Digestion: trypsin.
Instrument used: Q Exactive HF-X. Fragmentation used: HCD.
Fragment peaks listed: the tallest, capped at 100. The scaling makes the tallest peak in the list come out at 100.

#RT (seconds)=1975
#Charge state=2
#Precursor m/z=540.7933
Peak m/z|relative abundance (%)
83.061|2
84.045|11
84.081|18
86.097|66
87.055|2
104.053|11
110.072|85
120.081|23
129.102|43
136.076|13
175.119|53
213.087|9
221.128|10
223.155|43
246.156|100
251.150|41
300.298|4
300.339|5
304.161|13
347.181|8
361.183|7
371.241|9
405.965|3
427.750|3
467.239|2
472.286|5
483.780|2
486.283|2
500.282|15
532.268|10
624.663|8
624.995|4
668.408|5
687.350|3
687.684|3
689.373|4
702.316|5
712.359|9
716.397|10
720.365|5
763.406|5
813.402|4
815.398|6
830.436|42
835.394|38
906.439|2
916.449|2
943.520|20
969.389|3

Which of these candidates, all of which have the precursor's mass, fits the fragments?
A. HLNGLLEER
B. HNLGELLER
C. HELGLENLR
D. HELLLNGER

HLNGLLEER, choice A. For the b and y ions, the match counts are 6 for A, 4 for B, 2 for C and 4 for D.

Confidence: secure
Peak labels:
imm(E-H2O): 84.045
imm(L/I): 86.097
imm(N): 87.055
imm(H): 110.072
y1: 175.119
a2: 223.155
b2: 251.150
y2: 304.161
b3-H2O: 347.181
y6: 716.397
y7-NH3: 813.402
y7: 830.436
y8: 943.520